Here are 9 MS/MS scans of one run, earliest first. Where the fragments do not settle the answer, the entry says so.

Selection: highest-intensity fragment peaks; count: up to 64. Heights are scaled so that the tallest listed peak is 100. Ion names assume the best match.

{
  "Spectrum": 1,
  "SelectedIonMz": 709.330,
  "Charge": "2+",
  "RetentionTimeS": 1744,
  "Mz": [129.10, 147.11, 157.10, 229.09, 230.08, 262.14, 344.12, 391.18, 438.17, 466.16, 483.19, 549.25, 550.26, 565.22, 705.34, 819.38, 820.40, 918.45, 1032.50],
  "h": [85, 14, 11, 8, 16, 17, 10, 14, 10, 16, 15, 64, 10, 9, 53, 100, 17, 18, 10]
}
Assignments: -
Putative IDs: none found

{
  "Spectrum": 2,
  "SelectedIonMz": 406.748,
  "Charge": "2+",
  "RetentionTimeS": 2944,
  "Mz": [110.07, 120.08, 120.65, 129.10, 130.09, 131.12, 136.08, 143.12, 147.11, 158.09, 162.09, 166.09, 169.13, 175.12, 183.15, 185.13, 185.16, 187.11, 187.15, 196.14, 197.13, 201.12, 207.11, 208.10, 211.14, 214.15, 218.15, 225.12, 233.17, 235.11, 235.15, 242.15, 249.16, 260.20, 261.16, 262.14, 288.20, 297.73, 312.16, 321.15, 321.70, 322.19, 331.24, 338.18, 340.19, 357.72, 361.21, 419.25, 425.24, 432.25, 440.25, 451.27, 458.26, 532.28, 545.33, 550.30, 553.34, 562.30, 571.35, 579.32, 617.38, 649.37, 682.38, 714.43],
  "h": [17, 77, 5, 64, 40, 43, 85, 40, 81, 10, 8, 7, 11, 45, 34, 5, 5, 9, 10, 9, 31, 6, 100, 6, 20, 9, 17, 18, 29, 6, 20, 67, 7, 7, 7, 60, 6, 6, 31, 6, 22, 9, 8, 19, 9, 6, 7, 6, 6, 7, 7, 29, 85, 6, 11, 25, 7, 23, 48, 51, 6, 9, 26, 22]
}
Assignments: {"y1 +K": 147.11, "y2 +D": 262.14, "y3 +V": 361.21, "y4 +P": 458.26, "y5 +L": 571.35, "b2 +LQ": 242.15, "y1-H2O": 129.10, "y1-NH3": 130.09, "y4-H2O": 440.25, "y5-H2O": 553.34, "y6-NH3": 682.38, "b2-NH3": 225.12, "a2": 214.15, "internal PVD": 312.16, "internal LPVD": 425.24}
Putative IDs: {"LQLPVDK": 0.95}
Elemental formula: C37H65N9O11
Theoretical neutral mass: 811.4804 Da
Organism: Solanum lycopersicum

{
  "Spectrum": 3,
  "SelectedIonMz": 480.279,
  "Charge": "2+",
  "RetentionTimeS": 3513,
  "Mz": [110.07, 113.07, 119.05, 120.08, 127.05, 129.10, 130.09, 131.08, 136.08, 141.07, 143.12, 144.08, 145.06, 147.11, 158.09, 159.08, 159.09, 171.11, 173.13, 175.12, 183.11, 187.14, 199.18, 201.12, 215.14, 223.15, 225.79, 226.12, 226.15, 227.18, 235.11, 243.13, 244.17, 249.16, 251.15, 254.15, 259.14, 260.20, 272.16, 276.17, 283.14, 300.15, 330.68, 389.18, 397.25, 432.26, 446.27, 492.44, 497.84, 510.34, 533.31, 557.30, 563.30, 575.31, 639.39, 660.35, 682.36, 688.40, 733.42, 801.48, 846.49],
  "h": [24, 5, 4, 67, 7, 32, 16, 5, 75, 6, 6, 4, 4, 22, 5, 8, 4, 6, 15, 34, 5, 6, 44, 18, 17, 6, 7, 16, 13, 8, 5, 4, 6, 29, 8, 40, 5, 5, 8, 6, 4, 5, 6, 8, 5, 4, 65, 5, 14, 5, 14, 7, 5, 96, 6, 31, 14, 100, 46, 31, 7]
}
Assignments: {"y1 +K": 147.11, "y2 +L": 260.20, "y7": 688.40, "y8 +L": 801.48, "b2 +TG": 159.08, "b3 +L": 272.16, "y1-H2O": 129.10, "y1-NH3": 130.09, "b2-H2O": 141.07, "b3-H2O": 254.15, "b8-H2O": 682.36, "a2": 131.08, "a3": 244.17}
Putative IDs: {"TGLGSGNLLK": 0.60, "anything else": 0.40}

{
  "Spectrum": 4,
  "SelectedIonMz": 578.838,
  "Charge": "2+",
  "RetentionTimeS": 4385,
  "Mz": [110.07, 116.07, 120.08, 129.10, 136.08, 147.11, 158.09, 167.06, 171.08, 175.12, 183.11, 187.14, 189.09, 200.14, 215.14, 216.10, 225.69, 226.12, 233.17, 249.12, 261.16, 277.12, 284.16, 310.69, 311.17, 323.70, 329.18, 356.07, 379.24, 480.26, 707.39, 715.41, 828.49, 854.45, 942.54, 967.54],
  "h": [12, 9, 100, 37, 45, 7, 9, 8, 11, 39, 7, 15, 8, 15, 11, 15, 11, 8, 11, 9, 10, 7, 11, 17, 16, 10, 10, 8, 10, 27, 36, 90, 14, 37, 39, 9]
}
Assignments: {"y1 +R": 175.12, "y6": 715.41, "y7 +I": 828.49, "y8 +N": 942.54, "b2 +LT": 215.14, "b3 +N": 329.18, "y1-NH3": 158.09, "b3-H2O": 311.17, "a2": 187.14}
Putative IDs: {"LTNIGQLLER": 0.85, "anything else": 0.15}
Elemental formula: C50H89N15O16
Theoretical neutral mass: 1155.6612 Da
Organism: Solanum lycopersicum

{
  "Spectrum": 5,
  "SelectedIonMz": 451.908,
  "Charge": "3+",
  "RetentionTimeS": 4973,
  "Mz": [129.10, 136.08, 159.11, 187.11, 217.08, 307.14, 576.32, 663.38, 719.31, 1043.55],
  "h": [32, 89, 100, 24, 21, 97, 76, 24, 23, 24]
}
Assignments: {"y2 +C[Carbamidomethyl]K": 307.14, "y5 +GVI": 576.32, "b2 +SV": 187.11, "y1-H2O": 129.10, "a2": 159.11, "internal TD": 217.08, "imm(Y)": 136.08}
Putative IDs: {"SVTDYIVGVIC[Carbamidomethyl]K": 0.90}
Elemental formula: C60H100N14O19S
Theoretical neutral mass: 1352.7010 Da
Organism: Solanum lycopersicum

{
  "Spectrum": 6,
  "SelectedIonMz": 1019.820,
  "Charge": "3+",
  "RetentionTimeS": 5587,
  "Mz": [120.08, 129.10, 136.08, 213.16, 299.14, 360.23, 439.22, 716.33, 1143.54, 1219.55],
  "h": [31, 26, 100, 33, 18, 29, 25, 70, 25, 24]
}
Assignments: {"y3 +YEK": 439.22, "y5 +NY": 716.33, "y9": 1143.54, "y1-H2O": 129.10, "a2": 299.14, "imm(Y)": 136.08}
Putative IDs: {"YYKEIAELYEQEQNLDQAINYYEK": 0.60, "anything else": 0.40}

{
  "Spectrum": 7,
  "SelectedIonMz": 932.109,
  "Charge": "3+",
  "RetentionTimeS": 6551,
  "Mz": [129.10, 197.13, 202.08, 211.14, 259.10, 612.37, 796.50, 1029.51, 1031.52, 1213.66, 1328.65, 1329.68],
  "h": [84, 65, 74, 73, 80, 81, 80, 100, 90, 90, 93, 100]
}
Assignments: {"y11": 1213.66, "y12 +D": 1328.65, "b2 +SN": 202.08, "b3 +G": 259.10}
Putative IDs: {"SNGQPVYNFC[Carbamidomethyl]VTVDDATMAISHVIR": 0.60, "anything else": 0.40}

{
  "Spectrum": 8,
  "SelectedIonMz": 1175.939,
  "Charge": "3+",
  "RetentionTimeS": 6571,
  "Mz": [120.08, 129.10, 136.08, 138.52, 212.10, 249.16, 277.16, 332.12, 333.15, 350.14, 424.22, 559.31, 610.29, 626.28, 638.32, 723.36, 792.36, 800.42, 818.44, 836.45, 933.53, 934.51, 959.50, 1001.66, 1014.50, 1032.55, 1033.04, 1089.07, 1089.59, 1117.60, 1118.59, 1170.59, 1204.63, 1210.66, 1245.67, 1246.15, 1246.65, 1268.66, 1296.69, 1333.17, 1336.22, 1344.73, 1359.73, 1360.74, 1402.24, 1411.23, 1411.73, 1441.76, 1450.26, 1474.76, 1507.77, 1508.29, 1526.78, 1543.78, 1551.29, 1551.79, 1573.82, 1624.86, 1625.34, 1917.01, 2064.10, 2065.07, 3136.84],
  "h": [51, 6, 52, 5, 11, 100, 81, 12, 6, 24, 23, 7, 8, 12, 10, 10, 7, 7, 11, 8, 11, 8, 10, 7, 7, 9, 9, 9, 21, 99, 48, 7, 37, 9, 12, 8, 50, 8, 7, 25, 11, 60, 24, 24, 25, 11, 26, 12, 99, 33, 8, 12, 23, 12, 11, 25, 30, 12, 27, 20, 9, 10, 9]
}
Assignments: -
Putative IDs: unassigned

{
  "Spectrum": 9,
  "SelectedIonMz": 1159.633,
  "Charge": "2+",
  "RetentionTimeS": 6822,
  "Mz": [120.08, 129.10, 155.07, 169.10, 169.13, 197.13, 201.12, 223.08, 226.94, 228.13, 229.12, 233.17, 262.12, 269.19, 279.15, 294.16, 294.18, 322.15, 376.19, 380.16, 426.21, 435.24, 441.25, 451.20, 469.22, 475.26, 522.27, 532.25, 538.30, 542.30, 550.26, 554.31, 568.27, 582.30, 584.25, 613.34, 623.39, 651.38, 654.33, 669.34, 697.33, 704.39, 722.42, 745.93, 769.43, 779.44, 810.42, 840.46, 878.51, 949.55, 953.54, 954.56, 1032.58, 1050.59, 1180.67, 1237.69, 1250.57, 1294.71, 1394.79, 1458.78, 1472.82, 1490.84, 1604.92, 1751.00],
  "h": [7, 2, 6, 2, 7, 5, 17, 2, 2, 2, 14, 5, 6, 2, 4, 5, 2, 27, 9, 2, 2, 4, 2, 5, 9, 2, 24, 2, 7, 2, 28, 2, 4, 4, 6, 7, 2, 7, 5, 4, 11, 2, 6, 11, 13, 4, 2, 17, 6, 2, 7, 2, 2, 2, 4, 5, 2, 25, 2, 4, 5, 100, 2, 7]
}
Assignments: -
Putative IDs: no peptide assigned

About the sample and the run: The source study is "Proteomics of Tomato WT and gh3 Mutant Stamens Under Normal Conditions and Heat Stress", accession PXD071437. Source species: Solanum lycopersicum. Digested with trypsin. MS used: Q Exactive.